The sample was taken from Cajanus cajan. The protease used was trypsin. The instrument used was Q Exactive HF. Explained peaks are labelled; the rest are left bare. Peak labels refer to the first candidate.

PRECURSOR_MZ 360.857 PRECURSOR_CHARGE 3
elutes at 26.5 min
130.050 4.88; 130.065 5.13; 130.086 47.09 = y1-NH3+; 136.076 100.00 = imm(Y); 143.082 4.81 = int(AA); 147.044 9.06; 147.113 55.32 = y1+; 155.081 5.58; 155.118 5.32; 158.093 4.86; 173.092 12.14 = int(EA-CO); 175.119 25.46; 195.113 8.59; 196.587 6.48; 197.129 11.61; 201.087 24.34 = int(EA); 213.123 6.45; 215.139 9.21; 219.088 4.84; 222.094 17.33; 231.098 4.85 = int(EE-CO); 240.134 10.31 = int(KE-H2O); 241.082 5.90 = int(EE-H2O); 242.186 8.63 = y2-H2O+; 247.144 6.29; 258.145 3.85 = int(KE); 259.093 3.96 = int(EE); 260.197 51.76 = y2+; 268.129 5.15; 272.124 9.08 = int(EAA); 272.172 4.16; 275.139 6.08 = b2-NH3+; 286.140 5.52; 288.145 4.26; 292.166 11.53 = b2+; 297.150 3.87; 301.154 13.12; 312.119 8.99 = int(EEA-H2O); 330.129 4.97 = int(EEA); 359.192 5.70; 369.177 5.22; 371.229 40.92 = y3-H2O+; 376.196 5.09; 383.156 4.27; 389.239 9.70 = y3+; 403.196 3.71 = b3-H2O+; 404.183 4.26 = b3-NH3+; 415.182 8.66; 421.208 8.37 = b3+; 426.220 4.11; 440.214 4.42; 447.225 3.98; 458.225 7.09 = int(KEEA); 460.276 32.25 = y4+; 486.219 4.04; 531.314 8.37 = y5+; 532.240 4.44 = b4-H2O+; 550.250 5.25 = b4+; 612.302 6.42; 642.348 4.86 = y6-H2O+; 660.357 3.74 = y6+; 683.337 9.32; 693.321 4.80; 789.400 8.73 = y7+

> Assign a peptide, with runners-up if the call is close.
{"YKEEAAELK": "near certain"}